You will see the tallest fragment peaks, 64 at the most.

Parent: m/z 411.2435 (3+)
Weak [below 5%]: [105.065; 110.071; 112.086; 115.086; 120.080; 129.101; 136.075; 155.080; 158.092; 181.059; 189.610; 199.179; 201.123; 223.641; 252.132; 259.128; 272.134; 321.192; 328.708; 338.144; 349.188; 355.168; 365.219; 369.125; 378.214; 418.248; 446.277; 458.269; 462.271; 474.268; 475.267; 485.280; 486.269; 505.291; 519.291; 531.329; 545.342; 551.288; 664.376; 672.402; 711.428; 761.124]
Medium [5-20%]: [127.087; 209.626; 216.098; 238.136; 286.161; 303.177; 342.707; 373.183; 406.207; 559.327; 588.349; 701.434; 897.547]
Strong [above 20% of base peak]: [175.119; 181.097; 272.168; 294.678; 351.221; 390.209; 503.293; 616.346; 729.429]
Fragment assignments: 175.119: y1 +R; 303.177: y2 +Q; 390.209: y3 +S; 503.293: y4 +L; 474.268: b4; 672.402: b6 +VV; 729.429: b7 +G; 158.092: y1-NH3; 373.183: y3-NH3; 485.280: y4-H2O; 486.269: y4-NH3; 321.192: y6-H2O++; 446.277: a4; 701.434: a7; 201.123: int(LS); 216.098: int(SQ); 112.086: imm(R-NH3); 120.080: imm(F)
Interpretation: NLVFVVGLSQR (almost certain)
Share of listed intensity explained: 49%
Cleavages seen: 6 of 10
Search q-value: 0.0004
From protein: CCR4-NOT transcription complex subunit 4 (CNOT4, O95628)
Precursor neutral mass: 1230.709 Da

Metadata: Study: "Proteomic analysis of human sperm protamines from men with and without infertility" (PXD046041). This sample is of Homo sapiens origin. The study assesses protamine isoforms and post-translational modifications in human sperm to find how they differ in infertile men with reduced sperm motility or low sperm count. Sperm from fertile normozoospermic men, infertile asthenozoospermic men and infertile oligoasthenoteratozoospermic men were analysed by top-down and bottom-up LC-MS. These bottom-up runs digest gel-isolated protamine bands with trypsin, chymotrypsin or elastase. Sample details: material: sperm; extract: acid-extracted protamines, gel bands of protamine 1 and 2. Enzyme used for proteolysis: trypsin. Instrument of acquisition: Orbitrap Fusion Lumos.